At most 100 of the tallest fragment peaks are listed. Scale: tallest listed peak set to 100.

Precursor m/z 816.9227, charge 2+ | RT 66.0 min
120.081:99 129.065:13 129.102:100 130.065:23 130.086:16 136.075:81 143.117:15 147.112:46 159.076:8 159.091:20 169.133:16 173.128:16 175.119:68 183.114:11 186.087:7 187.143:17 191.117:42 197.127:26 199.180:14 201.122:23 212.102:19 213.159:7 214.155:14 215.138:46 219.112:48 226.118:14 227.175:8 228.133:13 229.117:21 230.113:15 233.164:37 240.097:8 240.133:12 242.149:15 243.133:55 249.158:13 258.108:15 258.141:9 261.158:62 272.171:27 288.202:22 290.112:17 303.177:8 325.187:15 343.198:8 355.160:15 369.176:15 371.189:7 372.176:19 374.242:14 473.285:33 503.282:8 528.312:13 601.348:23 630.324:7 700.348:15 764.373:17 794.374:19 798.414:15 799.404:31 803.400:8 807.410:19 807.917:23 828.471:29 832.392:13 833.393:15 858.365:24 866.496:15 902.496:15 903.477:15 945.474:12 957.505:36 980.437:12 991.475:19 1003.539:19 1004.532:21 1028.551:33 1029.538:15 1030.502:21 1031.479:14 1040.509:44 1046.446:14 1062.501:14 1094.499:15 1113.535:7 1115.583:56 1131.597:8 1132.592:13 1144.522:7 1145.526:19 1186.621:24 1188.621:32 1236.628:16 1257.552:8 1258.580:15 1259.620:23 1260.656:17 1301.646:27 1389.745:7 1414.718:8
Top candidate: AFLDASAENIQGLQR
Probability: 99%
Explained intensity: 27%; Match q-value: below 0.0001; Measured neutral mass: 1631.831 Da; Order not fixed by the main ion series: A1-F2, N9-I10, G12-L13
Peak assignments: 120.081 -> imm(F), 175.119 -> y_1, 1115.583 -> y_10, 219.112 -> b_2, 191.117 -> a_2, 957.505 -> y_8, 1028.551 -> y_9, 473.285 -> y_4, 828.471 -> y_7, 1301.646 -> y_12, 1186.621 -> y_11, 601.348 -> y_5, 807.917 -> precursor-H2O²⁺, 212.102 -> int(ASA-H2O), 230.113 -> int(ASA), 303.177 -> y_2, 1414.718 -> y_13

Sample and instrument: The sample comes from Nasonia vitripennis. Enzyme: trypsin. The data come from Q Exactive HF.